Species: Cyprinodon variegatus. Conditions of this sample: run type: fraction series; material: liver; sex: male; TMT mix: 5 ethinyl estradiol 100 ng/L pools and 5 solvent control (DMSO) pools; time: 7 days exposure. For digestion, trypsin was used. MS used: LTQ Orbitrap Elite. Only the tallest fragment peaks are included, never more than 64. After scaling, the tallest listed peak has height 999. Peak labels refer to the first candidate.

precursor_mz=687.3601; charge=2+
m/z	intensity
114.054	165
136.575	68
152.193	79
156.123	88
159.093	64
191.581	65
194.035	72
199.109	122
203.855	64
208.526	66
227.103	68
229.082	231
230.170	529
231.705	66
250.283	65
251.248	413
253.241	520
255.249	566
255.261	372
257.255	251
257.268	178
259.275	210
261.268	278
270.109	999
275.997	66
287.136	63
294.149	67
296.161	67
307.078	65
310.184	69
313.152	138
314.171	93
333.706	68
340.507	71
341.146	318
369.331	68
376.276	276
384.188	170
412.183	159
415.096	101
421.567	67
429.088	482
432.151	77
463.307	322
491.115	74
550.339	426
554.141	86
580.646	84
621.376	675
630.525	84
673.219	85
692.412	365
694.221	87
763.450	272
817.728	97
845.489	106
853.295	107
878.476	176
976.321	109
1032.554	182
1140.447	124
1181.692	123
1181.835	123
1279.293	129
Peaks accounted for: 376.28 is y1, 463.31 is y2, 550.34 is y3, 621.38 is y4, 692.41 is y5, 763.45 is y6, 878.48 is y7, 1032.55 is y9, 114.05 is b1, 229.08 is b2, 314.17 is a3, 270.11 is internal PGD, 341.15 is internal PGDA, 412.18 is internal PGDAA, 230.17 is tag ion
Best candidate: [Acetyl]-ADLPGDAAASSK[TMT6plex] 99%
Mass error: +1.4 ppm; Explained intensity: 44%; Bonds covered: 10 of 11